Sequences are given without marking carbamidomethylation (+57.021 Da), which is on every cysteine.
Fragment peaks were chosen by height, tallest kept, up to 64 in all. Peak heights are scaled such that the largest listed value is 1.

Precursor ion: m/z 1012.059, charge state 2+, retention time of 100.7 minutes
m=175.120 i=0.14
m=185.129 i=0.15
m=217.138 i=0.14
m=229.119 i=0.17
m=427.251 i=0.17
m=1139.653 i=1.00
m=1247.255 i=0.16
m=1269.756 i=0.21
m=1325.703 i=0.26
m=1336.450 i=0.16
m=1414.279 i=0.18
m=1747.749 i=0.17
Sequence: ALIEVTAADPELGLVLNER
Match confidence: 90%
Mods: none
Calculated monoisotopic mass: 2022.0997 Da
Explained intensity: 65%
Bond coverage: 5 of 18
Observed mass: 2022.103 Da
Identified fragments: y1+ (175.12), b2+ (185.13), int. EV (229.12), b4+ (427.25), y10+ (1139.65), y12+ (1325.70)

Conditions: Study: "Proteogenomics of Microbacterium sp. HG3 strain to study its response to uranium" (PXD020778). The origin of the sample is Microbacterium sp. The sample: strain: HG3. The proteins were cleaved with trypsin. The peptides were measured on Q Exactive HF.